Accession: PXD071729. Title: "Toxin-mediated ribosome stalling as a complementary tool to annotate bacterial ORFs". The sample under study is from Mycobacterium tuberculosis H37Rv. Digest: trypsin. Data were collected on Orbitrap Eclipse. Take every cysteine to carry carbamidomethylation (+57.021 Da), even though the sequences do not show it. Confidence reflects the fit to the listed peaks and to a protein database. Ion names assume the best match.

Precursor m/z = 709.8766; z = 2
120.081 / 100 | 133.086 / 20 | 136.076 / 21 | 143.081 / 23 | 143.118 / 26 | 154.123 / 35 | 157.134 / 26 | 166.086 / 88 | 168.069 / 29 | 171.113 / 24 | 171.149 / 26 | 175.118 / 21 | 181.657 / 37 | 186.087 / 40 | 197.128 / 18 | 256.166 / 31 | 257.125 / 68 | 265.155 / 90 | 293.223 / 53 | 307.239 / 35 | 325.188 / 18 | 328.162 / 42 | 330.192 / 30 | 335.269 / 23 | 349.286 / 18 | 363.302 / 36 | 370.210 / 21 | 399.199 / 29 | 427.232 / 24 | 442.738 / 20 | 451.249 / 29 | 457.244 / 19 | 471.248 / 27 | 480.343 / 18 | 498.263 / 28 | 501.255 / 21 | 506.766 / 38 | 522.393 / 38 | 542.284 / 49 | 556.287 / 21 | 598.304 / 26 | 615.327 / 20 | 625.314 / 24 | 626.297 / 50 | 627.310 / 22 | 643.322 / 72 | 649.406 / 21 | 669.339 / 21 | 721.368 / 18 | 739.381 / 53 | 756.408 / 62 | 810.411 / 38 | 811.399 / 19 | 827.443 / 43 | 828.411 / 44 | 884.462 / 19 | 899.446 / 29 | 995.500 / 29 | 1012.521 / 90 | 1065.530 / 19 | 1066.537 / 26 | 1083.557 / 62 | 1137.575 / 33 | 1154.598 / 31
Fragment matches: {"166.09": "y1", "265.16": "y2", "143.08": "b2", "256.17": "b3", "457.24": "b5", "643.32": "b6", "756.41": "b7", "827.44": "b8", "884.46": "b9", "1012.52": "b10", "1083.56": "b11", "1154.60": "b12", "325.19": "b4-H2O", "625.31": "b6-H2O", "626.30": "b6-NH3", "739.38": "b7-NH3", "810.41": "b8-NH3", "995.50": "b10-NH3", "1066.54": "b11-NH3", "1137.58": "b12-NH3", "615.33": "a6", "143.12": "int. AV-CO", "171.11": "int. AV", "186.09": "int. GQ", "257.13": "int. AGQ", "328.16": "int. AGQA", "370.21": "int. IAGQ", "120.08": "imm F"}
Rank 1: AALSNWIAGQAAVF
Certainty: firm
Formula: C66H99N17O18 | Calculated mass: 1417.7354 Da | Mass error: +2.3 ppm | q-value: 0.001 | Taxon: Mycobacterium tuberculosis | Measured neutral mass: 1417.739 Da | Residues the ladder does not order: S4-N5